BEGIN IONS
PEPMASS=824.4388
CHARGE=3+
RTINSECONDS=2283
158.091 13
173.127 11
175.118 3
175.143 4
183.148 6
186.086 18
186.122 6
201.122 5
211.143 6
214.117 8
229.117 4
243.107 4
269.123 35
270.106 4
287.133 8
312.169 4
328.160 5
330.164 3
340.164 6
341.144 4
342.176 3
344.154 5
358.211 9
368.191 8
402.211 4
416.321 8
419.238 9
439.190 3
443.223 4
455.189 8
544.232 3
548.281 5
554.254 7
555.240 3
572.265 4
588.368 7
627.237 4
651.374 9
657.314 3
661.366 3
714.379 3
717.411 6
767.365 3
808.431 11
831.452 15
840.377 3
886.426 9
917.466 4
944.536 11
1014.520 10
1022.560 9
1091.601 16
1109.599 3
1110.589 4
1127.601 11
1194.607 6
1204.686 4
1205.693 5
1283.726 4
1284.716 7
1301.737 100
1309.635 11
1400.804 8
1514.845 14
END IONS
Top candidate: NATVETGANVNVPLFINEGDK[Dimethyl]IK (prob. 0.50); alternatively NATVETGANVNVPLFINEGDKIK[Dimethyl] (prob. 0.40)
The site of the modification is ambiguous.
Protein match: Elongation factor P (efp, A5FFT9); Protein positions: 152-174
Matched peaks for the leading candidate: 416.321 = y3; 588.368 = y5; 717.411 = y6; 831.452 = y7; 944.536 = y8; 1091.601 = y9; 1204.686 = y10; 1301.737 = y11; 651.374 = y11++; 1400.804 = y12; 1514.845 = y13; 186.086 = b2; 287.133 = b3; 1283.726 = y11-H2O; 1284.716 = y11-NH3; 269.123 = b3-H2O; 270.106 = b3-NH3; 368.191 = b4-H2O; 840.377 = b9-H2O; 158.091 = a2; 173.127 = int(TV-CO); 183.148 = int(PL-CO); 186.122 = int(NV-CO); 201.122 = int(TV); 211.143 = int(PL); 214.117 = int(NV); 229.117 = int(VE); 243.107 = int(GAN); 328.160 = int(NVN); 330.164 = int(TVE); 342.176 = int(GANV); 344.154 = int(TGAN); 358.211 = int(PLF); 714.379 = int(PLFINE); 1205.693 = y10 isotope

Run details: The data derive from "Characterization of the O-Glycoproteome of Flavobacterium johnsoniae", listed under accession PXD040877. Sample species: Flavobacterium johnsoniae UW101. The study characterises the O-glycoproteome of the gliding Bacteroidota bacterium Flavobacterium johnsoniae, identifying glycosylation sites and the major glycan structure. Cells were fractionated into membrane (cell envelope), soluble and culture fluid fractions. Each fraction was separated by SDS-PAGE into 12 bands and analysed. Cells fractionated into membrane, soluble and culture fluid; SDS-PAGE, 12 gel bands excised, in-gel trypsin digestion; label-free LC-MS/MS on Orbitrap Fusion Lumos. The sample: strain: UW101; material: soluble fraction; extract: SDS-PAGE gel bands, trypsin digest. Digestion protease: trypsin. The instrument used was Orbitrap Fusion Lumos.